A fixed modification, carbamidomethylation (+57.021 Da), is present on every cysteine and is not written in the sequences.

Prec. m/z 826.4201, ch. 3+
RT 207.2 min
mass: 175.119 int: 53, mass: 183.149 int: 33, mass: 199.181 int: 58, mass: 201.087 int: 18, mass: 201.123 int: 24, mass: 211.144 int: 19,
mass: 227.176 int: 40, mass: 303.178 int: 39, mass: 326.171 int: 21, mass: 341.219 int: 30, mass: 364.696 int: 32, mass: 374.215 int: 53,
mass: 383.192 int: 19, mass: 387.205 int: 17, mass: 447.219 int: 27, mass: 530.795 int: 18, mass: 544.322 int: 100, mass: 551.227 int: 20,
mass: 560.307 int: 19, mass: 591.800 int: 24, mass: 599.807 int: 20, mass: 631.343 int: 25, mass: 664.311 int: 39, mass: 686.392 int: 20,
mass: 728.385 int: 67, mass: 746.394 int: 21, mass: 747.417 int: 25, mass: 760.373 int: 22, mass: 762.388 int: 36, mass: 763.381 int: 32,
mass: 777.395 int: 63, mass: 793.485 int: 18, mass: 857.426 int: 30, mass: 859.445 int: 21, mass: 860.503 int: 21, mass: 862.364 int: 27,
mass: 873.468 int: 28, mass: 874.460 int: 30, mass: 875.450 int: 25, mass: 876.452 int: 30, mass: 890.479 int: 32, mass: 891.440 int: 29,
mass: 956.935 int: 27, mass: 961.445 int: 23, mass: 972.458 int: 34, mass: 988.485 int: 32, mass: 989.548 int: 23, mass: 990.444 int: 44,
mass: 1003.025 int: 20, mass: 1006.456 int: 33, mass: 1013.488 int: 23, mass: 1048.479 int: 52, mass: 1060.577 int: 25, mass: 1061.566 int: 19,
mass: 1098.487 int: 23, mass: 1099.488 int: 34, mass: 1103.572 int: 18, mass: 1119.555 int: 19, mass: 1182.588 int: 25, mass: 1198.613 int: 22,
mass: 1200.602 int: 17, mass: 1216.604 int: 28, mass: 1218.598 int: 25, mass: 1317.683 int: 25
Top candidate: LINYCLIVGGTGPLDEW[+31.9898]GIAGAR
Confidence in the match: 0.90
Theoretical neutral mass: 2476.2420 Da; Explained intensity: 44%; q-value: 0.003; Precursor neutral mass: 2476.238 Da; Order taken from the database: Y4-C5, G9-G12, G18-I19, G21-A22
Peak annotations: 175.119 (y1+), 183.149 (int PL-CO), 199.181 (a2+), 211.144 (int PL), 227.176 (b2+), 303.178 (y3+), 326.171 (int PLD), 341.219 (b3+), 374.215 (y4+), 383.192 (int GPLD), 387.205 (int CLI), 544.322 (y6+), 551.227 (int INYC), 664.311 (b5+), 760.373 (b6-NH3+), 762.388 (y7+), 777.395 (b6+), 890.479 (b7+), 891.440 (y8+), 989.548 (b8+), 1006.456 (y9+), 1119.555 (y10+), 1182.588 (y22++), 1216.604 (y11+)

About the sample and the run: Sample conditions: organism: Synechococcus; treatment: cyanophage infection. Protease: trypsin. The instrument was Q Exactive, and the fragmentation method was HCD.